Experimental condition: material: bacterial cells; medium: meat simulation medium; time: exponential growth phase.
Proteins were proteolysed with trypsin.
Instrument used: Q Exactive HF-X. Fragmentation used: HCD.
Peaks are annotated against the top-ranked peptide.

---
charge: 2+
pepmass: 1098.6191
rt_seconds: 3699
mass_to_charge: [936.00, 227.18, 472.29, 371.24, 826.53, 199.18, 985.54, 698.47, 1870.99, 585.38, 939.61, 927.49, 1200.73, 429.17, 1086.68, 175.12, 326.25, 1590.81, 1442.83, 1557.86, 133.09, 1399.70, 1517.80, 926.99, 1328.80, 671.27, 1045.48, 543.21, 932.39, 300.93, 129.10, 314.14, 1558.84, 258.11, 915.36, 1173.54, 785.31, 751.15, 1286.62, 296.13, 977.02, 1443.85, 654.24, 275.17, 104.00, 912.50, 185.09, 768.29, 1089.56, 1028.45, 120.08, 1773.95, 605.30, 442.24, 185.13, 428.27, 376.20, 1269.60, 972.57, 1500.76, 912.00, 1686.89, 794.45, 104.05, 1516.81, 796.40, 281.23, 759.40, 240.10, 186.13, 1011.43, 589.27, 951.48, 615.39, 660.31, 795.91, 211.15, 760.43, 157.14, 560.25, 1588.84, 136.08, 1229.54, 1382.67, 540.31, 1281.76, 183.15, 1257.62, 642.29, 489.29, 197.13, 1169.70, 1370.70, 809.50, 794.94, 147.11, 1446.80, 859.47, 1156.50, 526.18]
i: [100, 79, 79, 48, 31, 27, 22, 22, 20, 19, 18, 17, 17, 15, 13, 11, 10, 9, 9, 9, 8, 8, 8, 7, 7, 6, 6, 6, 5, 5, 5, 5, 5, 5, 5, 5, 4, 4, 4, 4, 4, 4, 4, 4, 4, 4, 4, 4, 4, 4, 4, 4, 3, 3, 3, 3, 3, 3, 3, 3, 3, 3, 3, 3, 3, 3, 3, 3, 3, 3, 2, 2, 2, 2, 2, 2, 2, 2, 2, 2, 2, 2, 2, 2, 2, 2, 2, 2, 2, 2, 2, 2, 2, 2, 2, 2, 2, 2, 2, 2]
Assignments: 175.12 -> y1+, 371.24 -> y3+, 472.29 -> y4+, 585.38 -> y5+, 698.47 -> y6+, 826.53 -> y7+, 939.61 -> y8+, 1086.68 -> y9+, 1200.73 -> y10+, 1328.80 -> y11+, 1442.83 -> y12+, 1557.86 -> y13+, 1686.89 -> y14+, 1773.95 -> y15+, 1870.99 -> y16+, 936.00 -> y16++, 985.54 -> y17++, 227.18 -> b2+, 326.25 -> b3+, 1257.62 -> b11+, 809.50 -> y7-NH3+, 926.99 -> y16-H2O++, 927.49 -> y16-NH3++, 977.02 -> y17-NH3++, 199.18 -> a2+, 185.09 -> int. PS, 197.13 -> int. VP, 296.13 -> int. PSE-H2O, 314.14 -> int. PSE, 429.17 -> int. PSED, 543.21 -> int. PSEDN, 671.27 -> int. PSEDNQ, 120.08 -> imm. F
Assignment: ILVPSEDNQNFIQLITPVR (0.99)
Mods: none
Monoisotopic mass: 2195.1950 Da
Precursor error: +13.0 ppm
Share of listed intensity explained: 74%
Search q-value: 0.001
Observed mass: 2195.224 Da
Specificity: one end was not made by the enzyme
Residues the ladder does not order: P17-V18